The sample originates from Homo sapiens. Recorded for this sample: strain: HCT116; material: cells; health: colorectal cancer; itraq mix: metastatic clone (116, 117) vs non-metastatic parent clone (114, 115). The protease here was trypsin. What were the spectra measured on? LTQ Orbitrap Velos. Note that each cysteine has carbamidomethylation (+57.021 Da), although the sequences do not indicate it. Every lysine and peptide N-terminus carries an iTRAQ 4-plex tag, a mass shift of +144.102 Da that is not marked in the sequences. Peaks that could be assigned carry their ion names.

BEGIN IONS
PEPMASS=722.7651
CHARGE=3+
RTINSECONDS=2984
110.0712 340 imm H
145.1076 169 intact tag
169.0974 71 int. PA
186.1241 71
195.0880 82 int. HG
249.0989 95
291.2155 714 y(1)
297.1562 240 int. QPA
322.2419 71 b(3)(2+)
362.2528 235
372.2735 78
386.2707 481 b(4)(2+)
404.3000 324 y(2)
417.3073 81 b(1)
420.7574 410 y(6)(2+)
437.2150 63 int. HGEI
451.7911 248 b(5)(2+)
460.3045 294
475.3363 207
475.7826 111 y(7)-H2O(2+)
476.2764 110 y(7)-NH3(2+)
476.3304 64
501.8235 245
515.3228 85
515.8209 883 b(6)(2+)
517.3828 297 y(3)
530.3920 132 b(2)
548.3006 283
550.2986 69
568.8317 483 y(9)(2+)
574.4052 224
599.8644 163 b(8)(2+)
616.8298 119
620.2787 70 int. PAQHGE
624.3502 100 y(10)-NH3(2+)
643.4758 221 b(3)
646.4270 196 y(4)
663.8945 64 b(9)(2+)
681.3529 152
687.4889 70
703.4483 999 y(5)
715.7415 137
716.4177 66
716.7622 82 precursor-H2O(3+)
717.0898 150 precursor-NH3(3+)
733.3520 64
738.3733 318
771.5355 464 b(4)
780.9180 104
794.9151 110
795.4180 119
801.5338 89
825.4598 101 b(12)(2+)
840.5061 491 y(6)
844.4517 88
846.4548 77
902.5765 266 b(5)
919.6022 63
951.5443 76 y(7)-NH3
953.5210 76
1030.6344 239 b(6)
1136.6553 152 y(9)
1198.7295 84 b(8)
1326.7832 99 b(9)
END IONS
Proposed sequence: KLLQMQPAQHGEIIK (confident)
Mods: only the fixed ones | Monoisotopic mass: 2165.2720 Da | Precursor error: +0.7 ppm | Explained intensity: 72% | Neutral mass: 2165.273 Da | Residues whose order the peaks leave open: P7-A8